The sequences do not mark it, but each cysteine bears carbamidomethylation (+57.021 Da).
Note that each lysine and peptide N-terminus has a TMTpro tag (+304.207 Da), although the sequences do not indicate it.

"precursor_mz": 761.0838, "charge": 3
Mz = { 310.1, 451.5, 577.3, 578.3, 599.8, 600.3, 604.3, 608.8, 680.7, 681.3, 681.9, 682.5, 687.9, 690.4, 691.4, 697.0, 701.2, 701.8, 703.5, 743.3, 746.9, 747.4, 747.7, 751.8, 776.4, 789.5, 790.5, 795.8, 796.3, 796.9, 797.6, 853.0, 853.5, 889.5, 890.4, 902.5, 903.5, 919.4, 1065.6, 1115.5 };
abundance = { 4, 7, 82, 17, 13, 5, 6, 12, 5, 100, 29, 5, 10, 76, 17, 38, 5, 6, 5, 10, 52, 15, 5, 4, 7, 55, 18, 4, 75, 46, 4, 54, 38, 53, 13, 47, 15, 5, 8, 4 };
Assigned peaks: 577.3 -> y5, 578.3 -> y5 isotope, 599.8 -> b8-H2O(2+), 608.8 -> b8(2+), 681.3 -> b9-H2O(2+), 687.9 -> y12-H2O(2+), 690.4 -> y6 or b9(2+), 697.0 -> y12(2+), 746.9 -> b10(2+), 776.4 -> b4, 789.5 -> y7, 790.5 -> y7 isotope, 796.3 -> b11(2+), 853.0 -> b12(2+), 889.5 -> b5, 890.4 -> b5 isotope, 902.5 -> y8, 903.5 -> y8 isotope, 1065.6 -> y9, 1115.5 -> b7
Candidate sequences: {"ELNDLPETYIVIPAAYR": "very high, 99%"}
Mods: only the fixed ones | Calculated mass: 2280.2326 Da | Precursor mass error: -1.3 ppm | Matched intensity: 77% | Bond coverage: 8 of 16 | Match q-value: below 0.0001 | From protein: Chaperone protein DnaK (KY5_6294c, A0A291QIA0) | Position in protein: 280-296 | Observed mass: 2280.230 Da | Order not fixed by the main ion series: E1-D4, P6-E7, P13-R17

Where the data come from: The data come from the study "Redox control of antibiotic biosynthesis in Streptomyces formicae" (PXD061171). The sample was sourced from Streptomyces formicae. The sample: material: whole-cell biomass; medium: SFM agar; time: 5 days growth. For digestion, trypsin was used. Spectra were recorded on Orbitrap Eclipse using CID fragmentation. Expect fragment mass errors of up to 0.5 m/z.